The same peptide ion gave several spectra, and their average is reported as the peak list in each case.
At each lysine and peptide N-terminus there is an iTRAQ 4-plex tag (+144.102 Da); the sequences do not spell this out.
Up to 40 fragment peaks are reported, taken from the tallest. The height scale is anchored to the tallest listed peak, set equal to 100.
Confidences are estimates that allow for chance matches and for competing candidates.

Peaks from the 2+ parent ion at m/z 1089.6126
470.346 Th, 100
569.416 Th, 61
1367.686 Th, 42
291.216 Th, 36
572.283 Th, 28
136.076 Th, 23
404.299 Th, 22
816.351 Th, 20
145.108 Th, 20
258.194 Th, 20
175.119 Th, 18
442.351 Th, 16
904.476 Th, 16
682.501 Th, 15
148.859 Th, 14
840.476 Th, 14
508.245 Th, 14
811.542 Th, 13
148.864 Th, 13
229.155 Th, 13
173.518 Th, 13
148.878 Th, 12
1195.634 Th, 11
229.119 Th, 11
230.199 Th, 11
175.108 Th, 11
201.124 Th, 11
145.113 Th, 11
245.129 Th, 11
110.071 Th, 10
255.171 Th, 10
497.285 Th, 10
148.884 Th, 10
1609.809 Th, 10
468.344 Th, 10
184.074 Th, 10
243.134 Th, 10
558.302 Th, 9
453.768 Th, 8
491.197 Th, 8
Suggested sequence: ILVVIEPLLIDEDYYAR (0.99)
Modifications: only the fixed ones; Formula: C100[13C]3H164N21[15N]O29; Calculated monoisotopic mass: 2177.2106 Da; Residues whose order the peaks leave open: P7-D11, E12-D13, Y14-A16
Peaks accounted for: Y immonium = 136.076 | tag ion = 145.108 | y1 = 175.119 | internal-ID-CO = 201.124 | internal-ID = 229.119 | a1 = 230.199 | internal-IE = 243.134 | b1 = 258.194 | a3 = 442.351 | b3 = 470.346 | b4 = 569.416 | y4 = 572.283 | b5 = 682.501 | b6 = 811.542 | y6 = 816.351 | y15 2+ = 904.476 | y11 = 1367.686 | y13 = 1609.809

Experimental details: The sample analysed here came from Plasmodium falciparum. Acquired with HCD fragmentation.